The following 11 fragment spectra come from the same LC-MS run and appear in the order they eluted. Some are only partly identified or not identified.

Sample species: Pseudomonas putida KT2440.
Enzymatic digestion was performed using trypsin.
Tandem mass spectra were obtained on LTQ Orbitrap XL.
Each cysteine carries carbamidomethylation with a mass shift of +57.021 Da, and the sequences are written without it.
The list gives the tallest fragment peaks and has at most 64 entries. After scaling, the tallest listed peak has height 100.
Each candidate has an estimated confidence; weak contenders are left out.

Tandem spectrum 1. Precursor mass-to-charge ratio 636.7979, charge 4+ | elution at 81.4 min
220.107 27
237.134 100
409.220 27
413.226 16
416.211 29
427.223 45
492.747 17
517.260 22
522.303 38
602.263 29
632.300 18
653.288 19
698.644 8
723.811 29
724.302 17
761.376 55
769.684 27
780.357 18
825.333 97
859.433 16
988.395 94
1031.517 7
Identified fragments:
  409.22 y3
  653.29 y5
  825.33 y7
  988.40 y8
  602.26 y10^2
  723.81 y13^2
  780.36 y14^2
  769.68 y21^3
  237.13 b2
  427.22 b8^2
  492.75 b9^2
  632.30 p-17^4
Plausible peptides: {"VHTLHAGHMIAGDSKYGDEDFSR picked at isotope +1": 0.90}
Matched intensity: 69%; Cleavages seen: 9 of 22

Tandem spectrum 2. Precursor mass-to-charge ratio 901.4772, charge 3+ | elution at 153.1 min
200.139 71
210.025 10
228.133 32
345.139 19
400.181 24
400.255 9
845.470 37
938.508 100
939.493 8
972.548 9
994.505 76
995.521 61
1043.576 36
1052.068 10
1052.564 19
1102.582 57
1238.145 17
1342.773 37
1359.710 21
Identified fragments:
  994.51 y10
  938.51 y18^2
  1052.07 y20^2
  1102.58 y21^2
  1238.15 y24^2
  228.13 b2
  400.18 b4
  200.14 a2
  1052.56 y20^2 isotope
Plausible peptides: {"NLGDVTNLANDVLQLKPHAAGVDTAR": 0.45, "NLGDVTNLAN[Deamidated]NVLQLKPHAAGVDTAR": 0.15}
The evidence is split between these peptides.

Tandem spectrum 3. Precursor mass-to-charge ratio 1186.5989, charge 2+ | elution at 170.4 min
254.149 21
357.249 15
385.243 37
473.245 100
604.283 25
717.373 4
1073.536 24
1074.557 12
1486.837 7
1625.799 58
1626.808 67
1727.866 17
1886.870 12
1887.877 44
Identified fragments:
  473.25 y4
  604.28 y5
  717.37 y6
  1073.54 y10
  1625.80 y15
  1886.87 y17
  385.24 b4
  254.15 b3-18
  357.25 a4
  1626.81 y15 isotope
  1887.88 y17 isotope
Plausible peptides: {"VTALVCTPNLNNPTSALMPNSR picked at isotope +2": 0.85}
Matched intensity: 92%; Cleavages seen: 7 of 21

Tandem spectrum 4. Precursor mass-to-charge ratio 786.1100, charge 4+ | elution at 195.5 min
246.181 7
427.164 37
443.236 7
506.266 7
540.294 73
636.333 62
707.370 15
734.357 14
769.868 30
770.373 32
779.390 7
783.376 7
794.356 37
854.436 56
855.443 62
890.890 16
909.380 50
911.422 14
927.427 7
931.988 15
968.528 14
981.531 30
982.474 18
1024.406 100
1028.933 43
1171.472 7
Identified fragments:
  246.18 y2
  506.27 y4
  794.36 y6
  909.38 y7
  1024.41 y8
  1171.47 y9
  927.43 y24^3
  734.36 b13-18^2
  769.87 b14-18^2
  770.37 b14-17^2
Plausible peptides: {"QMTTIFGDNIHNIAIEGNFDDCQEMVK picked at isotope +1": 0.45, "QMTTLFGDNIHNIAIEGNFDDCQEMVK picked at isotope +1": 0.45}
The I/L forms fit the peaks equally well.

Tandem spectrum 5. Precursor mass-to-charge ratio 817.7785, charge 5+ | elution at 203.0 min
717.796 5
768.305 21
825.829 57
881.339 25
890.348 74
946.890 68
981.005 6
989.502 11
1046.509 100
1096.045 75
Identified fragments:
  881.34 y6
  717.80 y10^2
  768.31 y11^2
  825.83 y12^2
  890.35 y13^2
  946.89 y14^2
  989.50 b17^2
  1046.51 b19^2
  1096.05 b20^2
Plausible peptides: {"KKSPYSMDANLLHISYEGGVLEDTWTEHEEDM[Oxidation]WR picked at isotope +2": 0.60}

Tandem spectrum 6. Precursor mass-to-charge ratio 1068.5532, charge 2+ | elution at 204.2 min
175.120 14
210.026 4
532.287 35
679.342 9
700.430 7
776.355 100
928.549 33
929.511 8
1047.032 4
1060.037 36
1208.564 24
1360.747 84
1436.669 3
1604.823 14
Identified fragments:
  175.12 y1
  700.43 y6
  928.55 y8
  1360.75 y12
  1604.82 y14
  532.29 b4
  776.36 b6
  1208.56 b10
  1436.67 b12
  1060.04 p-17^2
Plausible peptides: {"RFLDEN[Deamidated]GFLDVETPILTR": 0.90}
Precursor mass error: +0.9 ppm; Matched intensity: 93%; Cleavages seen: 5 of 17

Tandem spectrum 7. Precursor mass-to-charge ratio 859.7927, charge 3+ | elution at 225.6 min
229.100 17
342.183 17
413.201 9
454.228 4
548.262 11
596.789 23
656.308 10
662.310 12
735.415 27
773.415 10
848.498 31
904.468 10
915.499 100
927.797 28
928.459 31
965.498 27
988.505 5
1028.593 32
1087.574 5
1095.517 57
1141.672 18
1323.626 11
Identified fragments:
  915.50 y10
  1028.59 y11
  1141.67 y12
  656.31 b6
  1095.52 b11
  548.26 b11^2
  596.79 b12^2
  1323.63 b13
  662.31 b13^2
  229.10 internal PM
  342.18 internal PMI
Plausible peptides: {"NSGFHLPAEAAPMILIGNGTGLAGLR": 0.85, "NSGFHLPEAAAPMILIGNGTGLAGLR": 0.05}
The evidence is split between these peptides.
Precursor mass error: +1.1 ppm; Matched intensity: 62%; Cleavages seen: 7 of 25

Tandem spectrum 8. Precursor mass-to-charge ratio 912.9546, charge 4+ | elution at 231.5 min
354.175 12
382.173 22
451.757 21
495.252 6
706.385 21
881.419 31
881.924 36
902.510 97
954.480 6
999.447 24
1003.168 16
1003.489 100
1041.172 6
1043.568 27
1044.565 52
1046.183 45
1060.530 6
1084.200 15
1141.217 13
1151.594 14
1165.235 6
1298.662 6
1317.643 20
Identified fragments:
  1151.59 y10
  1298.66 y11
  881.42 y15^2
  1003.49 y17^2
  1003.17 y26^3
  1046.18 y27^3
  382.17 b5-17
  881.92 y15^2 isotope
Plausible peptides: {"GVAGNIEFVQADAEKLPFPDNHFDCVTIAFGLR picked at isotope +1": 0.55}

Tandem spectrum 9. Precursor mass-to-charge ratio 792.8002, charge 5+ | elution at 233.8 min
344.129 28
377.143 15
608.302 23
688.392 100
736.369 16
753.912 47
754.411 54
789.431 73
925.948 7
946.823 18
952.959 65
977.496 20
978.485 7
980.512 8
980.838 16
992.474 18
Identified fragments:
  608.30 y5
  736.37 y6
  992.47 y8
  952.96 y16^2
  688.39 b13^2
  753.91 b14^2
  789.43 b15^2
  977.50 b19^2
  344.13 internal PMD
  377.14 internal FGGD
  754.41 b14^2 isotope
Plausible peptides: {"AKVSLVHIVEPMAMAFGGDVPMDLSQLQQQQFDQAK picked at isotope +3": 0.60}

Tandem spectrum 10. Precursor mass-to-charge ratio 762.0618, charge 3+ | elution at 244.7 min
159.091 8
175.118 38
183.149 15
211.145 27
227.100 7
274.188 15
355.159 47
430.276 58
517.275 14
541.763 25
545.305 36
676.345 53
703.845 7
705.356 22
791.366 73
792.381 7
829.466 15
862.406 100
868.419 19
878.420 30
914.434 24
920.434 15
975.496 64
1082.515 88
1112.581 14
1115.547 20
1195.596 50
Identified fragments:
  175.12 y1
  274.19 y2
  430.28 y4
  545.31 y5
  676.35 y6
  791.37 y7
  862.41 y8
  975.50 y9
  705.36 b6
  868.42 b7
  1082.52 b9
  541.76 b9^2
  1195.60 b10
  227.10 internal PE
Plausible peptides: {"EHPEVLYVDLLIADMN[Deamidated]GVVR picked at isotope +1": 0.85}
Matched intensity: 73%; Cleavages seen: 12 of 19

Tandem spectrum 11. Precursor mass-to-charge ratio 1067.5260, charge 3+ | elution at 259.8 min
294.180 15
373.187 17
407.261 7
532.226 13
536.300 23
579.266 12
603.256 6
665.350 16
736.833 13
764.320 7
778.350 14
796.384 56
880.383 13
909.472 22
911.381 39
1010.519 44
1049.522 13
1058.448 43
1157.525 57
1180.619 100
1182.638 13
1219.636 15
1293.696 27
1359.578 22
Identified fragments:
  294.18 y2
  407.26 y3
  536.30 y4
  665.35 y5
  796.38 y6
  909.47 y7
  1010.52 y8
  1180.62 y10
  1293.70 y11
  373.19 b3
  764.32 b6
  911.38 b7
  1058.45 b8
  1157.53 b9
  1359.58 b11
  1049.52 y9-18
Plausible peptides: {"VICFDEFFVSDITDAM[Oxidation]ILGTLMEELFK picked at isotope +1": 0.90}
Matched intensity: 84%; Cleavages seen: 15 of 26